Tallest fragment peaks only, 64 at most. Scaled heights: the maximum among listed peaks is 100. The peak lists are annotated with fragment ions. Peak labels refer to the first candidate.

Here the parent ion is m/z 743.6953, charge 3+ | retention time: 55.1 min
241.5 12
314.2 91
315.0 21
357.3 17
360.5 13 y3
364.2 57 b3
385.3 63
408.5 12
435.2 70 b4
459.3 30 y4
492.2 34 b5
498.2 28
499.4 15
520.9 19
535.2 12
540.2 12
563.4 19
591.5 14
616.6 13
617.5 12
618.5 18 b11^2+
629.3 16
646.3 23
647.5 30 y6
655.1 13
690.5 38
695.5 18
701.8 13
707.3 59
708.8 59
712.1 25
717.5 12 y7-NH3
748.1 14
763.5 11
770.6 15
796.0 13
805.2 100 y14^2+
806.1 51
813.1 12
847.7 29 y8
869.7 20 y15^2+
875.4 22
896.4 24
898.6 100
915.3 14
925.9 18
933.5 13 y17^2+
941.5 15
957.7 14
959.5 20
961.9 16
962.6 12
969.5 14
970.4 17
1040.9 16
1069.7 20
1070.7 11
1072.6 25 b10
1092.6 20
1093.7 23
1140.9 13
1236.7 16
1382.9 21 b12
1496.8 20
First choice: C[Pyro-carbamidomethyl]GYAGEPRPTYFISSTVGKR
Assignment confidence: leaning
Could also be: none in contention

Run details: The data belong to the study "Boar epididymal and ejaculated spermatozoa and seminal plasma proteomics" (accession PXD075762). Sample origin: Sus scrofa domesticus. Sample details: strain: Pietrain; material: epididymal spermatozoa; health: mature fertile; fraction: gel band 16; extract: SDS extraction, SDS-PAGE in-gel tryptic digest. Proteins were cut into peptides with trypsin. Mass spectrometer LTQ Orbitrap Velos, fragmentation CID. Expect fragment mass errors of up to 0.5 m/z.